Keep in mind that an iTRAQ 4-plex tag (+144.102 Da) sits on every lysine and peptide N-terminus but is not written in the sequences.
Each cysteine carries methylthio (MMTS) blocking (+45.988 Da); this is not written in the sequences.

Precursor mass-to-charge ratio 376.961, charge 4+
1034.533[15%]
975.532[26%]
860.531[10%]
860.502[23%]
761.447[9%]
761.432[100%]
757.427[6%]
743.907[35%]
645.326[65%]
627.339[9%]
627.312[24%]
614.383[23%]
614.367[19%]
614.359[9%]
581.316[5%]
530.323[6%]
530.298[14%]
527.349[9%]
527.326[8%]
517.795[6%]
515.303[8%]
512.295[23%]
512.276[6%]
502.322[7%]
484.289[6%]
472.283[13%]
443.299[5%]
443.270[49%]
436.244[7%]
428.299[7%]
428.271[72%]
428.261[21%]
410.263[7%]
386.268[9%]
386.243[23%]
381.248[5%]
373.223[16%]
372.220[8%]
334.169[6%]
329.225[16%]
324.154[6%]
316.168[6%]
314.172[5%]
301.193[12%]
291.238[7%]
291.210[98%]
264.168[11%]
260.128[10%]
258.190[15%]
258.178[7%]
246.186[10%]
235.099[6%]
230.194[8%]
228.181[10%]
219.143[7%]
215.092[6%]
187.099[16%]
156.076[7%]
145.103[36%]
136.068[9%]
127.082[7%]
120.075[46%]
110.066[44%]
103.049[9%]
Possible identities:
1) LAGGSDVFSVHK: firm
Modifications: only the fixed ones; Chemical formula: C62[13C]6H109N17[15N]2O19; Monoisotopic mass: 1503.8289 Da; Intensity explained: 46%; Neutral mass: 1503.815 Da
Peak identities:
1034.533[15%] = n/a
975.532[26%] = y7
860.531[10%] = n/a
860.502[23%] = y6
761.447[9%] = y5
761.432[100%] = n/a
757.427[6%] = n/a
743.907[35%] = n/a
645.326[65%] = b6
627.339[9%] = n/a
627.312[24%] = b6-H2O
614.383[23%] = n/a
614.367[19%] = y4
614.359[9%] = n/a
581.316[5%] = n/a
530.323[6%] = n/a
530.298[14%] = b5
527.349[9%] = y3
527.326[8%] = n/a
517.795[6%] = n/a
515.303[8%] = n/a
512.295[23%] = b5-H2O
512.276[6%] = n/a
502.322[7%] = n/a
484.289[6%] = n/a
472.283[13%] = n/a
443.299[5%] = n/a
443.270[49%] = b4
436.244[7%] = n/a
428.299[7%] = n/a
428.271[72%] = y2
428.261[21%] = n/a
410.263[7%] = y2-H2O
386.268[9%] = n/a
386.243[23%] = b3
381.248[5%] = n/a
373.223[16%] = n/a
372.220[8%] = y5-H2O^2+
334.169[6%] = n/a
329.225[16%] = b2
324.154[6%] = n/a
316.168[6%] = n/a
314.172[5%] = n/a
301.193[12%] = n/a
291.238[7%] = n/a
291.210[98%] = y1
264.168[11%] = y3^2+
260.128[10%] = n/a
258.190[15%] = b1
258.178[7%] = n/a
246.186[10%] = n/a
235.099[6%] = n/a
230.194[8%] = a1
228.181[10%] = n/a
219.143[7%] = n/a
215.092[6%] = n/a
187.099[16%] = n/a
156.076[7%] = n/a
145.103[36%] = n/a
136.068[9%] = n/a
127.082[7%] = n/a
120.075[46%] = n/a
110.066[44%] = n/a
103.049[9%] = n/a

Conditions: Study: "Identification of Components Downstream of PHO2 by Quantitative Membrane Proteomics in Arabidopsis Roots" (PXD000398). The sample under study is from Arabidopsis thaliana. The study searched for proteins downstream of the ubiquitin-conjugating enzyme PHO2 in Arabidopsis roots. It used iTRAQ-labelled quantitative membrane proteomics, comparing wild type and the pho2 mutant under two phosphate growth conditions, with SCX-fractionated replicate sets. Experimental condition: material: root; fraction: SCX fraction 48. Proteins were digested with trypsin. Spectrometer: TripleTOF 5600.